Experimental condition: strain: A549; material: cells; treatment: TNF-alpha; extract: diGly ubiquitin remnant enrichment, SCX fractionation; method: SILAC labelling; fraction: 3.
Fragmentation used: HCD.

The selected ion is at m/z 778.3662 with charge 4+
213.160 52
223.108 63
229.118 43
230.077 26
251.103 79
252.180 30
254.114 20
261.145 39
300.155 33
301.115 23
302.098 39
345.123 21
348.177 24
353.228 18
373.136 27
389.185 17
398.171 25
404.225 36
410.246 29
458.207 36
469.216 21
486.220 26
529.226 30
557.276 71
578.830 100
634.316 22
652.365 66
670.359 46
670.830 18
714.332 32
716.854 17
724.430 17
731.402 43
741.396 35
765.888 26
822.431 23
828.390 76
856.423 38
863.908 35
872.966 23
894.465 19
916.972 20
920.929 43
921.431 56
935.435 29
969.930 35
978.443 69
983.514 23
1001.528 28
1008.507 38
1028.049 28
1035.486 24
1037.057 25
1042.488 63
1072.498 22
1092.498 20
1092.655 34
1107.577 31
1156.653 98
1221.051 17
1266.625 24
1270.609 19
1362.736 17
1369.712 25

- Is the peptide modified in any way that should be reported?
  Yes. Modification(s): carbamidomethylation on C3.

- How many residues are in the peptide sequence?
  28 residues.

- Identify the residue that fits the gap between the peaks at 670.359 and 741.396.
  The gap equals 71.037 and corresponds to alanine (A), which has a residue mass of 71.037.

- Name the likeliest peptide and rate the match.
  SPC[Carbamidomethyl]IVLADADLDNAVEFAHHGVFYHQGQ
ID confidence: 99%

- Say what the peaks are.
  300.155 int(LAD)
301.115 int(DNA)
302.098 int(DAD)
345.123 b3
373.136 int(ADAD)
458.207 b4
469.216 y4
557.276 b5
670.359 b6
714.332 y12 2+
741.396 b7
828.390 y14 2+
856.423 b8
863.908 y15 2+
920.929 y16 2+
921.431 y16 2+ isotope
935.435 y8
969.930 y17-NH3 2+
978.443 y17 2+
1042.488 b10
1072.498 y9
1092.498 y19 2+
1221.051 y22 2+
1270.609 b12

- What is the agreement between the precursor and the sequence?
  The calculated m/z is 778.3661, so the error is +0.2 ppm.

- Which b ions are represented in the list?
  b3, b4, b5, b6, b7, b8, b10 and b12.